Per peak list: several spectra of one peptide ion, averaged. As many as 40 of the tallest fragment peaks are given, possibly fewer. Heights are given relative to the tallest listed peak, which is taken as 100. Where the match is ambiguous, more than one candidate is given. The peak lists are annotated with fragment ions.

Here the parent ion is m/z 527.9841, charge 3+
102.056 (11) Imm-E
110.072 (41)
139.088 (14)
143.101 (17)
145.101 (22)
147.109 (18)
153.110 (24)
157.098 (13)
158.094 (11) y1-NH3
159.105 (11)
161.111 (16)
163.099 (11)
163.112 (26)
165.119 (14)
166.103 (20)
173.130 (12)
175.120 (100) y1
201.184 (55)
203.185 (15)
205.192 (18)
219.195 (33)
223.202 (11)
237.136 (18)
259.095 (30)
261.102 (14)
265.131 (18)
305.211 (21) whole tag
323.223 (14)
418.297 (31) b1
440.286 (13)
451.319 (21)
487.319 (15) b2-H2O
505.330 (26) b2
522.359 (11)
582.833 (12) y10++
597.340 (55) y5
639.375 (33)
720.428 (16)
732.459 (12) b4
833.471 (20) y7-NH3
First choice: [iTRAQ8plex]-LSINPRPPVER - 0.99
Elemental formula: C63[13C]7H120N21[15N]O19; Monoisotopic mass: 1580.9305 Da; Explained intensity: 35%; Cleavages seen: 5 of 10; Protein match: dCTP deaminase (dcd, P28248); Residues: 17-27; Protein's organism: Escherichia coli

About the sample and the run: The sample was obtained from Escherichia coli. Acquired with HCD fragmentation.